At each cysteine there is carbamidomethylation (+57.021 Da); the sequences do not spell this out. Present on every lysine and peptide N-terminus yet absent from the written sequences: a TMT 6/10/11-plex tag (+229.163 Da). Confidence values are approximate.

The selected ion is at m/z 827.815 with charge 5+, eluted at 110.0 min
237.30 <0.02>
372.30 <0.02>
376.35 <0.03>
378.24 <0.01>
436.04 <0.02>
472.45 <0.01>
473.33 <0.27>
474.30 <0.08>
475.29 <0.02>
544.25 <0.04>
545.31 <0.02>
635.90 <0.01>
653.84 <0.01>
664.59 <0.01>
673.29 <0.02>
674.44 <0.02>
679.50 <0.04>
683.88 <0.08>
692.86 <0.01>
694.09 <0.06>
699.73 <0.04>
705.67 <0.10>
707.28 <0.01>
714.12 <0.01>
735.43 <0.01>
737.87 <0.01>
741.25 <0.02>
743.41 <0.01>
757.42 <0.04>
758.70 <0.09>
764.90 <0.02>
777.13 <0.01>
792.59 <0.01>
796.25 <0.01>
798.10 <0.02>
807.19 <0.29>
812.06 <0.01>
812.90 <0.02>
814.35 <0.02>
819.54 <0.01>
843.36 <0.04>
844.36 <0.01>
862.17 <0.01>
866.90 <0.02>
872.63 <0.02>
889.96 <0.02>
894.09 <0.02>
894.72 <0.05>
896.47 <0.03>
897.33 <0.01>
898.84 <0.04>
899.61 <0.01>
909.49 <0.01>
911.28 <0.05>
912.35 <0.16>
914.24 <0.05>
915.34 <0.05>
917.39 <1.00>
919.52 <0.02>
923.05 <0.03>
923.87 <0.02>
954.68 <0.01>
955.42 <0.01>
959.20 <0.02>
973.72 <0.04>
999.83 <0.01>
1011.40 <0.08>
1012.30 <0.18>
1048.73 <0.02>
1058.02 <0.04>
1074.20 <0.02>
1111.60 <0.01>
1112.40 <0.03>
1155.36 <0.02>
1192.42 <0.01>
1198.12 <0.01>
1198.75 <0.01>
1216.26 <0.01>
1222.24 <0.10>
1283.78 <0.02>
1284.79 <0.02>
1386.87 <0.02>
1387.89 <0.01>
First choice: KPADWVDNEMM[Oxidation]DDPTATKPADWDEEAPK
Probability: 55%
Other candidates: KPADWVDNEM[Oxidation]MDDPTATKPADWDEEAPK, probability 45%
Source protein: Calnexin (PAPYR_413, A0ABQ8UVM9); Observed mass: 4134.039 Da
Peak assignments, assuming the first: 917.39 is y6 | 473.33 is y2 | 705.67 is y15 3+ | 474.30 is y2 13C | 757.42 is b9 2+ | 544.25 is y3 | 923.05 is y12 2+ | 896.47 is b11 2+ | 376.35 is y1 | 237.30 is y2 2+ | 673.29 is y4 | 545.31 is y3 13C

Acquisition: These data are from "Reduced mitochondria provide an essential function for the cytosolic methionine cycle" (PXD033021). The sample material stems from Paratrimastix pyriformis. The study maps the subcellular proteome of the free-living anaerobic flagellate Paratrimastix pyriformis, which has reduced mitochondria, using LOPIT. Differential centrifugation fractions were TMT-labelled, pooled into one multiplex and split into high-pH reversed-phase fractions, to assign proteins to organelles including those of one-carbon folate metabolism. Sample conditions: material: cells; tmt channels: differential centrifugation subcellular fractions (LOPIT). Digestion was done with trypsin. Instrument and fragmentation method: Orbitrap Fusion, CID. MS2 resolution: low (0.5 m/z tolerance).